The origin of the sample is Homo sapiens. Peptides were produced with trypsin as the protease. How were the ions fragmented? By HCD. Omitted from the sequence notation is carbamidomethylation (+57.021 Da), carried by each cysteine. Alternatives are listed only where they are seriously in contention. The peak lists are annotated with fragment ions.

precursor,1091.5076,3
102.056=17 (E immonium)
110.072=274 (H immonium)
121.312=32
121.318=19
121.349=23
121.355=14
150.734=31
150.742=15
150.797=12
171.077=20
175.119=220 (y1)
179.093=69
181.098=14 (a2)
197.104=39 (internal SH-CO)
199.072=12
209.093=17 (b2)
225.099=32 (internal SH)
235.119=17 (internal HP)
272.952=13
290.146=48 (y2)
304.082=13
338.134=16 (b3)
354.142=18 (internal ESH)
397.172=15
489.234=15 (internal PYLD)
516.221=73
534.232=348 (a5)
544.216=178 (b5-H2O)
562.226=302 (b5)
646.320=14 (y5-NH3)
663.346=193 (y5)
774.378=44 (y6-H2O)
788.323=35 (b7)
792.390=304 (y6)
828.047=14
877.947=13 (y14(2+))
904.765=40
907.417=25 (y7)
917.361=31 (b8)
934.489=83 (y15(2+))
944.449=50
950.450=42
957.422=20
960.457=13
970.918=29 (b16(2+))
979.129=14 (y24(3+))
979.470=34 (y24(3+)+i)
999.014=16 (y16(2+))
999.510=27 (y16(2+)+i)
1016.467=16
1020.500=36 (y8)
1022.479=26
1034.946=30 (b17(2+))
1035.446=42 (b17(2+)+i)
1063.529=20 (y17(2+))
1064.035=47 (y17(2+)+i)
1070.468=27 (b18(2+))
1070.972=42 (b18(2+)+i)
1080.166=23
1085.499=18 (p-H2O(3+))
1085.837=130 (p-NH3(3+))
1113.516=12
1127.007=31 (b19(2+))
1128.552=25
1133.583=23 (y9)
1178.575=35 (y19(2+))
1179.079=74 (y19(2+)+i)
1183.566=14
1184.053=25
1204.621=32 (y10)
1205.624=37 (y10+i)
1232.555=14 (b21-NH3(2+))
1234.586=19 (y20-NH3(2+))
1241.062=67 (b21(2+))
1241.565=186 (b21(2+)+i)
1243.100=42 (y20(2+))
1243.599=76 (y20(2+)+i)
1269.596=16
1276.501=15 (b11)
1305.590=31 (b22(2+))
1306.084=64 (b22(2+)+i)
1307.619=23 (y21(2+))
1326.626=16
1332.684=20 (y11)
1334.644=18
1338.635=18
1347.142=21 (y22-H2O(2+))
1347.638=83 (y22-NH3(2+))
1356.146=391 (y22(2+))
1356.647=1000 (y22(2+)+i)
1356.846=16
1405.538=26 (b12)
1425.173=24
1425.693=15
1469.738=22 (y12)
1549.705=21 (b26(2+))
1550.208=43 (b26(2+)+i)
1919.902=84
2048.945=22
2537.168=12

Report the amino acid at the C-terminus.
Arginine, R.

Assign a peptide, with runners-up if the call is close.
[Gln->pyro-Glu]-QPESHPEETEEELREHQALLDEPYLDR [very strong]